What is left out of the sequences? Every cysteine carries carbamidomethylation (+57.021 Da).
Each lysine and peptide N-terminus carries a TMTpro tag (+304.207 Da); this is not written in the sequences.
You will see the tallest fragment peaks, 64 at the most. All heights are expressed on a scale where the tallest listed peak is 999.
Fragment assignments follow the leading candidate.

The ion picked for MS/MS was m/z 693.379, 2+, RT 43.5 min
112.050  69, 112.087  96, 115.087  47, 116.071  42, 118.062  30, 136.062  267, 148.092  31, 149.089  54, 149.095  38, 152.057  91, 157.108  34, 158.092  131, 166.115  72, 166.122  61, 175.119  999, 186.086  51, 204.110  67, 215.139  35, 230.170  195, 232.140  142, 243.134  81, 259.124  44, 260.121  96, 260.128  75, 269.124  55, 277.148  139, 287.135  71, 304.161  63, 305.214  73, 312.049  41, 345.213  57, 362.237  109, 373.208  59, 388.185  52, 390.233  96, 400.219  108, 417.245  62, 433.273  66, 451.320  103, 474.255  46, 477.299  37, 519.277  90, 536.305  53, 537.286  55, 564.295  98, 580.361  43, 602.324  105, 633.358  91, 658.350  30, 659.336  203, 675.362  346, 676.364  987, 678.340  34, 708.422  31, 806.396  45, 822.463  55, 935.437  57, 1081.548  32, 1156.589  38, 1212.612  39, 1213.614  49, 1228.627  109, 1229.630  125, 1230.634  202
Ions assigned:
mz,ion
451.320,y1
580.361,y2
708.422,y3
822.463,y4
362.237,b1
564.295,b3
678.340,b4
806.396,b5
935.437,b6
536.305,a3
305.214,whole tag
Best match: GSDNQEK (prob. 0.90)
Modified residues: only the fixed ones; Monoisotopic mass: 1384.7444 Da; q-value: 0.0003; Protein's organism: Homo sapiens; Order not shown by the fragments: S2-D3

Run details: Sample: Homo sapiens. The protein sample was treated with trypsin for digestion. Mass spectrometer: Orbitrap Exploris 480. Fragmentation method: HCD.